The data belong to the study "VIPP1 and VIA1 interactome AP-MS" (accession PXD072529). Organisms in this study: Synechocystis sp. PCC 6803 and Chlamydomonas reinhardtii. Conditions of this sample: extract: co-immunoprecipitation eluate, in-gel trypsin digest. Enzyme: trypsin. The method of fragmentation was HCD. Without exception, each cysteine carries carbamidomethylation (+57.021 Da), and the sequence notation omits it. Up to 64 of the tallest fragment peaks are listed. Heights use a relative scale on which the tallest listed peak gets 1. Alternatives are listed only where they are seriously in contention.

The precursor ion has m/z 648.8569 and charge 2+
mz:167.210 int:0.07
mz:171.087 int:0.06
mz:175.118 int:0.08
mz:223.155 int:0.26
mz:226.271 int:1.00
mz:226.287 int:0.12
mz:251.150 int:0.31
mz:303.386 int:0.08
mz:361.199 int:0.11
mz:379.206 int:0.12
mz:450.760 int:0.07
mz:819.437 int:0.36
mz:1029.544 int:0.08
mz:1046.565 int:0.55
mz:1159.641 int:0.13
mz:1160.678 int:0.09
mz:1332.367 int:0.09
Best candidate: HLQVPLFSAER, confident, 99%
Calculated mass: 1295.6986 Da
Precursor error: +0.5 ppm
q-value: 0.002
Observed mass: 1295.699 Da
Order not fixed by the main ion series: P5-E10
Annotation: 1046.565 -> y9+ | 819.437 -> y7+ | 251.150 -> b2+ | 223.155 -> a2+ | 1159.641 -> y10+ | 379.206 -> b3+ | 361.199 -> b3-H2O+ | 1029.544 -> y9-NH3+ | 175.118 -> y1+